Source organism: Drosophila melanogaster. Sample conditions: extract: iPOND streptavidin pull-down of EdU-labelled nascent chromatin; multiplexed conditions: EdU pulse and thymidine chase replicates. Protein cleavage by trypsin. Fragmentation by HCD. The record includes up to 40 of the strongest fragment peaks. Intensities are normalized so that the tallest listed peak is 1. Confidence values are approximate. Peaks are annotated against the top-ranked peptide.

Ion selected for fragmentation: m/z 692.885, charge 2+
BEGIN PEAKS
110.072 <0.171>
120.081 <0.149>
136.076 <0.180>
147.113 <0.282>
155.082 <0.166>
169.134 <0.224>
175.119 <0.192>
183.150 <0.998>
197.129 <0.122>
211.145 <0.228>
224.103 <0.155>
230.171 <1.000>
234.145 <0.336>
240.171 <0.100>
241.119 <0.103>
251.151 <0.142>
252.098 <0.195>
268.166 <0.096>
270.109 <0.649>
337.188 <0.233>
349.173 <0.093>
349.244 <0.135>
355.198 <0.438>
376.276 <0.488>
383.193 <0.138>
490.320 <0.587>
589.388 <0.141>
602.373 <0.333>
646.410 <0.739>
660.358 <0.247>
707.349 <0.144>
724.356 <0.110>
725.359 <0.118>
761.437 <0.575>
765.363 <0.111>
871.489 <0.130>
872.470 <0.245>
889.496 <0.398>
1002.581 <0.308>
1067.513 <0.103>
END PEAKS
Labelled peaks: y1 376.276; y2 490.320; y3 589.388; y4 646.410; y5 761.437; y6 889.496; y7 1002.581; b3 270.109; b4 383.193; y6-H2O 871.489; y6-NH3 872.470; b3-H2O 252.098; a4 355.198; GP internal 155.082; PI-CO internal 183.150; PI internal 211.145; GPI internal 268.166; tag ion 230.171
Likeliest peptide: DGPILQDGVNK[TMT6plex] - near certain, 99%
Modifications: a TMT 6/10/11-plex tag on K11; Chemical formula: C57[13C]4H102N15[15N]O20; Calculated monoisotopic mass: 1383.7561 Da; Share of listed intensity explained: 67%; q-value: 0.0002; Source protein: Succinate dehydrogenase [ubiquinone] flavoprotein subunit, mitochondrial (SdhA, Q94523); Precursor neutral mass: 1383.755 Da; Residues the ladder does not order: D1-P3